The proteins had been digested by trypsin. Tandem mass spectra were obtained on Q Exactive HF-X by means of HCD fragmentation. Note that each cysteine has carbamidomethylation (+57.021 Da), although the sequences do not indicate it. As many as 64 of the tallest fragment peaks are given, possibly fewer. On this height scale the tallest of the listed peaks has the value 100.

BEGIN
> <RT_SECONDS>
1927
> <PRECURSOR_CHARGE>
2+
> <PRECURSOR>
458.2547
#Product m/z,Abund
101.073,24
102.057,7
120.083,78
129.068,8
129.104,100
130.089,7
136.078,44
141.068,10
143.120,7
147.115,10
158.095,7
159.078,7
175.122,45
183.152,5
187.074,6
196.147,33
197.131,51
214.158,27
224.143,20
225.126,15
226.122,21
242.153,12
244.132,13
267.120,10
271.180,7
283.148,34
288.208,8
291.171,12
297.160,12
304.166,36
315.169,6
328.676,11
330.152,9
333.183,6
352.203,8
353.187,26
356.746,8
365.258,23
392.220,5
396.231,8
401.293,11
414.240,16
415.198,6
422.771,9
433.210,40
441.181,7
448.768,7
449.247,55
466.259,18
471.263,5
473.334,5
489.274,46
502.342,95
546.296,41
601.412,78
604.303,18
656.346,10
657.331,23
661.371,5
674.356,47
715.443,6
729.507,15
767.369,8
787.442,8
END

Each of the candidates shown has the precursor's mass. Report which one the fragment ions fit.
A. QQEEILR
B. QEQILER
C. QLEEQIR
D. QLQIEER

D: QLQIEER. Matched b and y fragment ions: 4 for A, 3 for B, 5 for C and 7 for D.

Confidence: very high, 99%
Fragment annotation:
175.122	y1
304.166	y2
433.210	y3
546.296	y4
674.356	y5
787.442	y6
242.153	b2
158.095	y1-NH3
415.198	y3-H2O
656.346	y5-H2O
657.331	y5-NH3
328.676	y5-H2O^2
224.143	b2-H2O
225.126	b2-NH3
352.203	b3-H2O
353.187	b3-NH3
101.073	a1
214.158	a2
449.247	p-H2O^2
102.057	imm. E
Likely co-fragmented peptide: FYDPTSGK/2 at m/z 457.72, with y1 147.115, y3 291.171, y4 392.220, y5 489.274, y6 604.303, y7 767.369